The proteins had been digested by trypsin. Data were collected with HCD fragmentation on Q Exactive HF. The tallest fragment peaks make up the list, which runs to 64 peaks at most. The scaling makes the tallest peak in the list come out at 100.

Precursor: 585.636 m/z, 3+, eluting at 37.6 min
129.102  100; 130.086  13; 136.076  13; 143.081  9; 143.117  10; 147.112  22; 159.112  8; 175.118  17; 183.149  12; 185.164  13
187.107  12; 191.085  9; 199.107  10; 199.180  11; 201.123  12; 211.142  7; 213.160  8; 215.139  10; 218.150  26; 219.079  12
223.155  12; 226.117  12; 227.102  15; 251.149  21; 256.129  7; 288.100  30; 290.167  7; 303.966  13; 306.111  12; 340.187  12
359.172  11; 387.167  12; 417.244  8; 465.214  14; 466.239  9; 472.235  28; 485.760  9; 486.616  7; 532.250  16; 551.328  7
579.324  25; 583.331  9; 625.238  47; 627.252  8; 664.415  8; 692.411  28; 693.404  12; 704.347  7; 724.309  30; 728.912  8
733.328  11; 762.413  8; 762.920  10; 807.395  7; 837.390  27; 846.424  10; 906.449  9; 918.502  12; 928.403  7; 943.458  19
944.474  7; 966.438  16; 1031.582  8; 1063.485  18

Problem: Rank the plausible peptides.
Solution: KAHEILPELVC[Carbamidomethyl]C[Carbamidomethyl]SAK
Probability: 99%

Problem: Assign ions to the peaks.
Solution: 129.102 = y1-18 | 130.086 = y1-17 | 147.112 = y1 | 201.123 = y2-17 | 218.150 = y2 | 290.167 = b5^2 | 340.187 = LPE internal | 465.214 = y4 | 466.239 = b4 | 532.250 = y9^2 | 551.328 = a5 | 579.324 = b5 | 625.238 = y5 | 664.415 = a6 | 692.411 = b6 | 724.309 = y6 | 837.390 = y7 | 918.502 = b8 | 966.438 = y8 | 1031.582 = b9 | 1063.485 = y9